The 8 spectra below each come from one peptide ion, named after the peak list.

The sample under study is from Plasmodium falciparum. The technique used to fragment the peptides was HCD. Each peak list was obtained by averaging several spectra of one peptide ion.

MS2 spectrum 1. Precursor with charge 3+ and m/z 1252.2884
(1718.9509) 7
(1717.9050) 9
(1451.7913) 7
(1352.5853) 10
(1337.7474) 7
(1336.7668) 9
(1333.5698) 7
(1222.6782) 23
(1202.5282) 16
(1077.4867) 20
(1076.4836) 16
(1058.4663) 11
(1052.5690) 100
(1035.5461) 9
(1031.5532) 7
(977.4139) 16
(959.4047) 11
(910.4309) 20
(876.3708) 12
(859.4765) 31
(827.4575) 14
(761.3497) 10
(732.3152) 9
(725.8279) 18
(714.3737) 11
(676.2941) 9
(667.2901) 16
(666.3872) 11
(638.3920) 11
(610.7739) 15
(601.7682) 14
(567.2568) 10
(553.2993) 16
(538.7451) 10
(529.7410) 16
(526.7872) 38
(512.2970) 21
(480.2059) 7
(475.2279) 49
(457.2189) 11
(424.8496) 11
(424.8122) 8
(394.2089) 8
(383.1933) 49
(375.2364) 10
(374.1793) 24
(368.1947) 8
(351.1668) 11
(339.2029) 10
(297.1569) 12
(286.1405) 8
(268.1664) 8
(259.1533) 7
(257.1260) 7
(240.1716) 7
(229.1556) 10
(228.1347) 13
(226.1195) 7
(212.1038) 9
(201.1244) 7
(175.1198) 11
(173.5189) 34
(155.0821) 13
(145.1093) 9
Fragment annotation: 145.1093 is cleaved tag, 155.0821 is int PG, 175.1198 is y1, 201.1244 is int TV, 226.1195 is int PQ, 228.1347 is int NL, 257.1260 is int AAN, 259.1533 is b1, 268.1664 is int PGI, 286.1405 is int GID, 339.2029 is int IPQ, 374.1793 is b2, 375.2364 is y3, 383.1933 is int PGID, 457.2189 is b3-H2O, 475.2279 is b3, 512.2970 is y4, 526.7872 is y9++, 553.2993 is int PGIDIG, 714.3737 is y6, 732.3152 is b5, 827.4575 is y7, 859.4765 is y16++, 876.3708 is b7, 959.4047 is b8-H2O, 977.4139 is b8, 1035.5461 is y9-NH3, 1052.5690 is y9, 1058.4663 is b9-H2O, 1076.4836 is b9, 1077.4867 is b9 isotope, 1202.5282 is b11-H2O, 1222.6782 is y11, 1333.5698 is b12-H2O
Best candidate: [+144.1021]-NDTPC[+57.0215]GSTVGSMVAANLSMPGIDIGIPQLAMHSIR
Match confidence: very likely, 90%
Formula: C155[13C]3H264N45[15N]O51S4

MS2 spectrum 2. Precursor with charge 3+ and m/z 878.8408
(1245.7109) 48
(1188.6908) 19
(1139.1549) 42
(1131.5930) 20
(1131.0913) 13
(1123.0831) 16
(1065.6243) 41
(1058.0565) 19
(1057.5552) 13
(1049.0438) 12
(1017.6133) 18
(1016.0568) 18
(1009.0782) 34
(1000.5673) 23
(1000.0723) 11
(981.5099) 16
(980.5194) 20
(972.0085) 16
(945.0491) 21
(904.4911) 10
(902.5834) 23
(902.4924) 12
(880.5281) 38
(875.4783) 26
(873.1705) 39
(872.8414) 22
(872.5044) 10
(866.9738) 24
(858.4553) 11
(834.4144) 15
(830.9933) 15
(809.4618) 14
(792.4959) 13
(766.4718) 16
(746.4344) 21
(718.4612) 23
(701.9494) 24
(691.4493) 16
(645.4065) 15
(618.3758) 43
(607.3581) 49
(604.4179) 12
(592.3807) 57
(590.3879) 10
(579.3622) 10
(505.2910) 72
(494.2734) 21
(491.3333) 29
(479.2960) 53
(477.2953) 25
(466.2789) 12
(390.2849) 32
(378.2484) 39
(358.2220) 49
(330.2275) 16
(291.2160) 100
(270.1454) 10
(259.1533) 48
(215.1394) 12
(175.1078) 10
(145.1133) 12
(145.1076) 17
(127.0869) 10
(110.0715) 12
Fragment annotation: 145.1076 is cleaved tag, 215.1394 is int LT, 259.1533 is b1, 291.2160 is y1, 330.2275 is a2, 358.2220 is b2, 390.2849 is y2, 477.2953 is a3, 491.3333 is y3, 505.2910 is b3, 590.3879 is a4, 604.4179 is y4, 618.3758 is b4, 645.4065 is y9++, 701.9494 is y10++, 718.4612 is y5, 746.4344 is b5, 766.4718 is y11++, 809.4618 is b11++, 830.9933 is y12++, 858.4553 is b6-NH3, 866.9738 is b12++, 872.8414 is precursor-H2O+++, 873.1705 is precursor-NH3+++, 875.4783 is b6, 880.5281 is y13++, 902.4924 is b13++, 902.5834 is y7, 945.0491 is y14++, 1000.0723 is y15-H2O++, 1000.5673 is y15-H2O++ isotope, 1009.0782 is y15++, 1016.0568 is b15++, 1017.6133 is y8, 1065.6243 is y16++, 1139.1549 is y17++, 1188.6908 is y18++
Best candidate: [+144.1021]-NVFLQEVEEIK[+144.1021]DALNLTVK[+144.1021]
Match confidence: near certain, 99%
Formula: C111[13C]9H200N27[15N]3O35

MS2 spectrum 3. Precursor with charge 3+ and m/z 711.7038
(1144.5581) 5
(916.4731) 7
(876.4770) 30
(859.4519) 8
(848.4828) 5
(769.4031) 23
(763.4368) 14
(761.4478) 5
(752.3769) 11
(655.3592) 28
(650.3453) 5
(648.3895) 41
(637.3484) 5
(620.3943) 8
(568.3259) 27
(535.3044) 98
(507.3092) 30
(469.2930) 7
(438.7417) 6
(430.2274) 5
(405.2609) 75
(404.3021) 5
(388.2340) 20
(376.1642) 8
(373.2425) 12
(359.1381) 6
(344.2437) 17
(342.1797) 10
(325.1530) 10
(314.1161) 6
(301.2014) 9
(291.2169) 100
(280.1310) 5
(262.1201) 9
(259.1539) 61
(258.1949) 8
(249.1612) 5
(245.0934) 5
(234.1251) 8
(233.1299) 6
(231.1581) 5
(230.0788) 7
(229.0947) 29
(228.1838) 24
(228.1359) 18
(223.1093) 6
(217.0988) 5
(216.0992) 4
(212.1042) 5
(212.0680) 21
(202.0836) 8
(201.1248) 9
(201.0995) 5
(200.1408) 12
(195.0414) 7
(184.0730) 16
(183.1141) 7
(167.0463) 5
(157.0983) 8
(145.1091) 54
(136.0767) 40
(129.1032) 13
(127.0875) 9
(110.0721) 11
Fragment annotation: 136.0767 is Imm-Y, 145.1091 is cleaved tag, 184.0730 is int NS-H2O, 200.1408 is int LN-CO, 201.0995 is int NN-CO, 202.0836 is int NS, 228.1359 is int LN, 229.0947 is int NN, 231.1581 is a1, 234.1251 is int NF-CO, 259.1539 is b1, 262.1201 is int NF, 291.2169 is y1, 342.1797 is int LNN, 344.2437 is a2, 376.1642 is int NNF, 388.2340 is y2-NH3, 405.2609 is y2, 507.3092 is a3, 535.3044 is b3, 568.3259 is y3, 620.3943 is a4, 637.3484 is y4-H2O, 648.3895 is b4, 655.3592 is y4, 752.3769 is y5-NH3, 769.4031 is y5, 848.4828 is a6, 859.4519 is b6-NH3, 876.4770 is b6, 916.4731 is y6, 1144.5581 is y8
Best candidate: [+144.1021]-NIYLNNINNFNSYNK[+144.1021]
Match confidence: near certain, 99%
Formula: C90[13C]6H145N25[15N]2O28

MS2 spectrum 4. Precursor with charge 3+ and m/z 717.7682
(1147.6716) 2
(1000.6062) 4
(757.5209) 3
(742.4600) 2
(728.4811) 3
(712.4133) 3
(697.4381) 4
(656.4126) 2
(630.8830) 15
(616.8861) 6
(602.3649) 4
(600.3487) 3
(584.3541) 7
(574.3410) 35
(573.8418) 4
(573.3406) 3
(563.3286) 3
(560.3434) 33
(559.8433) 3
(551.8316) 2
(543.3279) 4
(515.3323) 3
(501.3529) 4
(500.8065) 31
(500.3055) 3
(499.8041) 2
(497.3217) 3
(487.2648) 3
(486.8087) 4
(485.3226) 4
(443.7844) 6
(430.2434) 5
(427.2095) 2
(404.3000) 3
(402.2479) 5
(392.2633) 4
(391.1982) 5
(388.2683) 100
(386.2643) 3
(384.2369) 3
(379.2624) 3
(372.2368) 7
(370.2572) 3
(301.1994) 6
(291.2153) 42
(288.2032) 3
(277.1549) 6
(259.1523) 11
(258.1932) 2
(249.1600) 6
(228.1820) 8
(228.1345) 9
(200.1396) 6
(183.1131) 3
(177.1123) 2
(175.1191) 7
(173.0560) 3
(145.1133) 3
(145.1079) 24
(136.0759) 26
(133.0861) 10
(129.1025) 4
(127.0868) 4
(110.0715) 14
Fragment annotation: 136.0759 is Imm-Y, 145.1079 is cleaved tag, 200.1396 is int LN-CO, 228.1345 is int LN, 249.1600 is int LY-CO, 259.1523 is b1, 277.1549 is int LY, 291.2153 is y1, 370.2572 is b4-H2O++, 372.2368 is b2, 379.2624 is b4++, 384.2369 is int K[+144.1021]E-H2O, 388.2683 is y2, 391.1982 is int YLN, 402.2479 is int K[+144.1021]E, 443.7844 is b5++, 485.3226 is b3, 497.3217 is int LK[+144.1021]E-H2O, 500.8065 is b6++, 501.3529 is y3, 515.3323 is int LK[+144.1021]E, 574.3410 is b7++, 630.8830 is b8++, 712.4133 is b9++, 728.4811 is y5, 757.5209 is b4, 1000.6062 is b6, 1147.6716 is b7
Best candidate: [+144.1021]-NILK[+144.1021]ENFLYLNIPK[+144.1021]
Match confidence: near certain, 99%
Formula: C94[13C]9H167N22[15N]3O24

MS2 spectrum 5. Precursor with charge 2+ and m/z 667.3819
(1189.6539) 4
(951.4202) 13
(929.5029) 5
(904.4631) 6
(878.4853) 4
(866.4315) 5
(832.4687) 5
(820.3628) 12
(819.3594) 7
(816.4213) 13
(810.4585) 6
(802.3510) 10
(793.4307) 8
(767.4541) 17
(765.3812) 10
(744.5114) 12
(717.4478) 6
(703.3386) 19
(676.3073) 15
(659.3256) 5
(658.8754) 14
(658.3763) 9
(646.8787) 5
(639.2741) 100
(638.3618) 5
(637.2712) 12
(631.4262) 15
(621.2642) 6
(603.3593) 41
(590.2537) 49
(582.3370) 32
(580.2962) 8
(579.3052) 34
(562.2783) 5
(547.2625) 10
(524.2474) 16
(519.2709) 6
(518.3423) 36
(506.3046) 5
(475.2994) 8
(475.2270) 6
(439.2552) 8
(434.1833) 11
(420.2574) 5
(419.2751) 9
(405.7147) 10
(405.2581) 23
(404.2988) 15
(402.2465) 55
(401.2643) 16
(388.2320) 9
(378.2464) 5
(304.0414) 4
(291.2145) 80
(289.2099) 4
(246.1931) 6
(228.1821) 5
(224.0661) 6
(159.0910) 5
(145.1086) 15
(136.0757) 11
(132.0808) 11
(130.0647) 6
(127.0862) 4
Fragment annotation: 145.1086 is cleaved tag, 291.2145 is y1, 388.2320 is y2-NH3, 405.2581 is y2, 475.2270 is b3, 518.3423 is y3, 590.2537 is b4, 631.4262 is y4, 658.3763 is precursor-H2O++, 658.8754 is precursor-NH3++, 703.3386 is b5, 744.5114 is y5, 816.4213 is b6, 929.5029 is b7
Best candidate: [+144.1021]-NSEDLILNK[+144.1021]
Match confidence: near certain, 99%
Formula: C52[13C]6H100N14[15N]2O19

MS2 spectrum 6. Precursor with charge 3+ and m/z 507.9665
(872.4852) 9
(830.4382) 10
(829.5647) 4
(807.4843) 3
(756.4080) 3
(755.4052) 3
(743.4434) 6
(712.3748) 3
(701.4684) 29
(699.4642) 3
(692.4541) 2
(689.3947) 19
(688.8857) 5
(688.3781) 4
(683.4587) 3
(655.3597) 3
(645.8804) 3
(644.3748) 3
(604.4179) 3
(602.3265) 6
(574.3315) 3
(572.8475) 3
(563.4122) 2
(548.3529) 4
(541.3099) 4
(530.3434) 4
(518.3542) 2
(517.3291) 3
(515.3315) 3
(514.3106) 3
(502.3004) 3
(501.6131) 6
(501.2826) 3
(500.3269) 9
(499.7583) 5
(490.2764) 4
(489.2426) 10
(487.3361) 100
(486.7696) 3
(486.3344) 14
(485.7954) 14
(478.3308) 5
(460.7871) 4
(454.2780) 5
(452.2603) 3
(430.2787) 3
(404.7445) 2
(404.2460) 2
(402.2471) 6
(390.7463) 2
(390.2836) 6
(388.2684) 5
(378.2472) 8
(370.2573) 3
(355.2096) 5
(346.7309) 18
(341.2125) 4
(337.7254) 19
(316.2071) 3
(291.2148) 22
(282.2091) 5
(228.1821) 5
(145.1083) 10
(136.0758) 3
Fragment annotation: 145.1083 is cleaved tag, 282.2091 is y2++, 291.2148 is y1, 337.7254 is y3-H2O++, 346.7309 is y3++, 404.2460 is y4++, 404.7445 is y4++ isotope, 460.7871 is y5++, 489.2426 is b3, 517.3291 is y6++, 563.4122 is y2, 572.8475 is y7-NH3++, 574.3315 is a4, 602.3265 is b4, 645.8804 is y8++, 692.4541 is y3, 807.4843 is y4, 830.4382 is b6
Best candidate: [+144.1021]-SEQILDEK[+144.1021]K[+144.1021]
Match confidence: near certain, 99%
Formula: C58[13C]9H116N15[15N]3O21

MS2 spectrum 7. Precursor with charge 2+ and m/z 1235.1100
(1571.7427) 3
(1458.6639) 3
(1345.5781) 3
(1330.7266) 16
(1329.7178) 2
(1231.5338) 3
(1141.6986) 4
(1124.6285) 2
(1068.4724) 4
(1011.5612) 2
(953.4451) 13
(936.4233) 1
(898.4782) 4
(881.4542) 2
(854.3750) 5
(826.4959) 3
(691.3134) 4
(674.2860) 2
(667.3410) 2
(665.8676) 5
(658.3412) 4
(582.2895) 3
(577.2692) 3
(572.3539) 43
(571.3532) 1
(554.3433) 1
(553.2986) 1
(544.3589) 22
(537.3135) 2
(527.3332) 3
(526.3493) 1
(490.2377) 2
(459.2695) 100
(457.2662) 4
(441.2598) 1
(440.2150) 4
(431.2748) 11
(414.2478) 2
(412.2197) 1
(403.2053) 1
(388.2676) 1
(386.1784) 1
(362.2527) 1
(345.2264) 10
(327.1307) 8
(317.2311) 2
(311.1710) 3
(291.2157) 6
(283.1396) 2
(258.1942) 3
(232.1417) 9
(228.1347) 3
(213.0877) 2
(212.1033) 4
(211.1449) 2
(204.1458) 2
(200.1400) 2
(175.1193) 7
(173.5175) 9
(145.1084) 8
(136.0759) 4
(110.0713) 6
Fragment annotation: 136.0759 is Imm-Y, 145.1084 is cleaved tag, 175.1193 is y1, 200.1400 is int LN-CO, 204.1458 is a1, 211.1449 is int IP, 212.1033 is int PN, 228.1347 is int LN, 232.1417 is b1, 317.2311 is a2, 327.1307 is int PND, 345.2264 is b2, 386.1784 is y3-NH3, 403.2053 is y3, 431.2748 is a3, 440.2150 is int IPND, 441.2598 is b3-H2O, 459.2695 is b3, 490.2377 is y4, 544.3589 is a4, 553.2986 is int PNDIL, 554.3433 is b4-H2O, 572.3539 is b4, 577.2692 is y5, 667.3410 is int PNDILN, 674.2860 is y6-NH3, 691.3134 is y6, 854.3750 is y7, 881.4542 is b7-NH3, 898.4782 is b7, 936.4233 is y8-NH3, 953.4451 is y8, 1011.5612 is b8, 1068.4724 is y9, 1231.5338 is y10, 1345.5781 is y11, 1458.6639 is y12, 1571.7427 is y13
Best candidate: [+144.1021]-SLNIPNDILNYDVYNSSNNR
Match confidence: near certain, 99%
Formula: C103[13C]3H165N30[15N]O37

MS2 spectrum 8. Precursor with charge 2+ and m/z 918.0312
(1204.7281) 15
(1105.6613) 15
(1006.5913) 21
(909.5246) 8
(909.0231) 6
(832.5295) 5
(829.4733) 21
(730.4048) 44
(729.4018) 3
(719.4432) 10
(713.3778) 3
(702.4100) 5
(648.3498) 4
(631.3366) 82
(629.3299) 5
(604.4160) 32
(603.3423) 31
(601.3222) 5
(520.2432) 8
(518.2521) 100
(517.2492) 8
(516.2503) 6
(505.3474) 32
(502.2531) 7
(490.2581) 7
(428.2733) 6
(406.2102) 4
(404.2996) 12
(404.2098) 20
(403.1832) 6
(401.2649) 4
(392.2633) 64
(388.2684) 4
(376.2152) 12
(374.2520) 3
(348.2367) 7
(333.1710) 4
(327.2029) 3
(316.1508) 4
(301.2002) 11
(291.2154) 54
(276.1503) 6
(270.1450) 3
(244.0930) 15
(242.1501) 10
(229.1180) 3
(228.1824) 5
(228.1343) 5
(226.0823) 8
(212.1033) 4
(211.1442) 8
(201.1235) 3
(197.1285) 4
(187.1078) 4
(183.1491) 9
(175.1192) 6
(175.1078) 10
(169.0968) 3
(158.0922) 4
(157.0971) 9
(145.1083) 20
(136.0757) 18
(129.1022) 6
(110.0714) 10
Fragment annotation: 145.1083 is cleaved tag, 169.0968 is int VS-H2O, 187.1078 is int VS, 201.1235 is int SL, 228.1343 is int NI, 229.1180 is int LD, 276.1503 is b1, 291.2154 is y1, 316.1508 is int SLD, 327.2029 is int NIV, 333.1710 is b2, 374.2520 is y2-H2O, 376.2152 is a3, 392.2633 is y2, 403.1832 is int SSLD, 404.2098 is b3, 490.2581 is a4, 505.3474 is y3, 518.2521 is b4, 603.3423 is a5, 604.4160 is y4, 631.3366 is b5, 702.4100 is y5-NH3, 713.3778 is b6-NH3, 719.4432 is y5, 730.4048 is b6, 829.4733 is b7, 832.5295 is y6, 909.0231 is precursor-H2O++, 909.5246 is precursor-NH3++, 1006.5913 is y8, 1105.6613 is y9, 1204.7281 is y10
Best candidate: [+144.1021]-MGANIVVSSLDVITK[+144.1021]
Match confidence: near certain, 99%
Formula: C75[13C]6H143N19[15N]2O24S